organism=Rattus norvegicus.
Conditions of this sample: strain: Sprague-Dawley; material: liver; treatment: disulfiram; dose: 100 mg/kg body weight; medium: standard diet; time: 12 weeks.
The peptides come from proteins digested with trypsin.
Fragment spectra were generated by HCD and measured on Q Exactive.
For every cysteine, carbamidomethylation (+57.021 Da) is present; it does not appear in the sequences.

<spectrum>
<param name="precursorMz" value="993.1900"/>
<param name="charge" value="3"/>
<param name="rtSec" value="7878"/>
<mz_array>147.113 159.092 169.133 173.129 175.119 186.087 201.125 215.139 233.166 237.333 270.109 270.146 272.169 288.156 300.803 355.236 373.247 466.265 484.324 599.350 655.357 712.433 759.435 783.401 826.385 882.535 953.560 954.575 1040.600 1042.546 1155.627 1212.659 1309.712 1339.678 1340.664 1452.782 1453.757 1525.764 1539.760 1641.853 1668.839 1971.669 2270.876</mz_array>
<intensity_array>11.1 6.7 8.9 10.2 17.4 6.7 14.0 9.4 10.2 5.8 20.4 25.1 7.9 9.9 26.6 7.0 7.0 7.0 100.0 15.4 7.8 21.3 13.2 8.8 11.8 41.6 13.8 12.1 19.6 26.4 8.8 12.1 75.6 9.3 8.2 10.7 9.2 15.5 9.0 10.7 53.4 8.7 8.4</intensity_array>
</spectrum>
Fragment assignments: y4 484.324 | y13 1309.712 | b16 1668.839 | y8 882.535 | b10 1042.546 | b3-H2O 270.146 | y6 712.433 | PGD internal 270.109 | y10 1040.600 | y1 175.119 | y15 1525.764 | y5 599.350 | b2 201.125 | y9 953.560 | y12 1212.659 | b14 1452.782 | a2 173.129 | b3 288.156 | b13 1339.678 | y11 1155.627 | y13^2+ 655.357
Interpretation: ISSLAEDAVRPAEISEPGDSAGLLDPVLR
Reliability: high, 99%
Modifications: none
Calculated mass: 2976.5404 Da
Precursor error: +2.6 ppm
Bond coverage: 15 of 28